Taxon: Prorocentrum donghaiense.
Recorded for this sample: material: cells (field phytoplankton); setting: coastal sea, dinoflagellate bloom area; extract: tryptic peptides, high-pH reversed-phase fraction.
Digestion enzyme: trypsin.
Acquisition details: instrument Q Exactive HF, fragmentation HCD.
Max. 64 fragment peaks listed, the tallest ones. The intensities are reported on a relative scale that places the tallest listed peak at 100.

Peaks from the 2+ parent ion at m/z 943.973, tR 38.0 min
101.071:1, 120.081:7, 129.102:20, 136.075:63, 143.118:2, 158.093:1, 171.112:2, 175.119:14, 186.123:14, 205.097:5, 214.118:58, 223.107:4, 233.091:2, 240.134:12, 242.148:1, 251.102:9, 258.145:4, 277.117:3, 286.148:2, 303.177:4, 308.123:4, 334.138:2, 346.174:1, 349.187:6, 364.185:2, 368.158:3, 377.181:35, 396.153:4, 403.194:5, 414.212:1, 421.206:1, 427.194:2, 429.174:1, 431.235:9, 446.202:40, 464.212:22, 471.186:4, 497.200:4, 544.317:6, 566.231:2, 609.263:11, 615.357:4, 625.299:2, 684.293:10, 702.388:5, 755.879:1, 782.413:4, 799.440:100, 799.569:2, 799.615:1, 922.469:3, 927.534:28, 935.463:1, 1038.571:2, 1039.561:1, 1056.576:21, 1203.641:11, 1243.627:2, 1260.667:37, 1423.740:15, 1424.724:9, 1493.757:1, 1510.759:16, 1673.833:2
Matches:
1. (+43.01)-GIYSYGFEKPSAIQQR, 90%
Mods: carbamylation on the N-terminus | Chemical formula: C85H127N23O26 | Calculated mass: 1885.9323 Da | Explained intensity: 91% | Bonds covered: 14 of 15 | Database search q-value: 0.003 | Precursor neutral mass: 1885.931 Da | Stretches of unproven order: G1-I2
Matched peaks: 101.071 = immonium Q, 120.081 = immonium F, 136.075 = immonium Y, 158.093 = y1-NH3, 175.119 = y1, 186.123 = a2, 205.097 = internal-GF, 214.118 = b2, 223.107 = internal-YS-CO, 233.091 = internal-YS-H2O, 240.134 = internal-EK-H2O, 242.148 = internal-IQ, 251.102 = internal-YS, 258.145 = internal-EK, 277.117 = internal-FE, 286.148 = y2-NH3, 303.177 = y2, 308.123 = internal-SYG, 334.138 = internal-GFE, 346.174 = internal-IYS-H2O, 349.187 = a3, 364.185 = internal-IYS, 368.158 = internal-YGF, 377.181 = b3, 414.212 = y3-NH3, 431.235 = y3, 446.202 = b4-H2O, 464.212 = b4, 471.186 = internal-YSYG, 497.200 = internal-YGFE, 544.317 = y4, 609.263 = b5-H2O, 615.357 = y5, 684.293 = b6, 702.388 = y6, 755.879 = y13²⁺, 782.413 = y7-NH3, 799.440 = y7, 927.534 = y8, 935.463 = prec-NH3²⁺, 1038.571 = y9-H2O, 1056.576 = y9, 1203.641 = y10, 1260.667 = y11, 1423.740 = y12, 1510.759 = y13, 1673.833 = y14